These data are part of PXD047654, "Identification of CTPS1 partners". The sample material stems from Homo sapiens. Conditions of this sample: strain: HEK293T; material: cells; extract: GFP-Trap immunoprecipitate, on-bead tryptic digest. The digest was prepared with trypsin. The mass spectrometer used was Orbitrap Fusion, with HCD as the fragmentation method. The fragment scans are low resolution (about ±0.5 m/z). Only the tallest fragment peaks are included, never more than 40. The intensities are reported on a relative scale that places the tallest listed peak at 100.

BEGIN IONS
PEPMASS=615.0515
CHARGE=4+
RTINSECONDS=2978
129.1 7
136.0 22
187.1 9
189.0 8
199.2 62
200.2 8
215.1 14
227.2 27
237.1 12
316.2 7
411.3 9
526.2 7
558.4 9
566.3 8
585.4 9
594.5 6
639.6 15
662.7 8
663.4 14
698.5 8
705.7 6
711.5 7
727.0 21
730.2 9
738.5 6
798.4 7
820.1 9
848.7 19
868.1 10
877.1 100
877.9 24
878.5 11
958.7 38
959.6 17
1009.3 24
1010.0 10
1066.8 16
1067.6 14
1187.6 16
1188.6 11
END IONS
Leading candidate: IIVDTYGGWGAHGGGAFSGKDYTK
Probability correct: 99%
Modified residues: none; Elemental formula: C112H161N29O34; Monoisotopic mass: 2456.1761 Da; Precursor error: +0.3 ppm; Measured neutral mass: 2456.177 Da; Stretches of unproven order: G13-F17, S18-K20, Y22-K24
Explained peaks:
y1-H2O 129.1
Y immonium 136.0
a2 199.2
b2 227.2
y3 411.3
y4 526.2
y12-H2O²⁺ or y18³⁺ 585.4
y12²⁺ 594.5
y19³⁺ 639.6
y13²⁺ 662.7
y14²⁺ 698.5
y15²⁺ 727.0
y22-H2O³⁺ 738.5
y7 798.4
y16²⁺ 820.1
y17²⁺ 848.7
y18-H2O²⁺ 868.1
y18²⁺ 877.1
y19²⁺ 958.7
y20²⁺ 1009.3
y21²⁺ 1066.8
y12 1187.6
y12 M+1 1188.6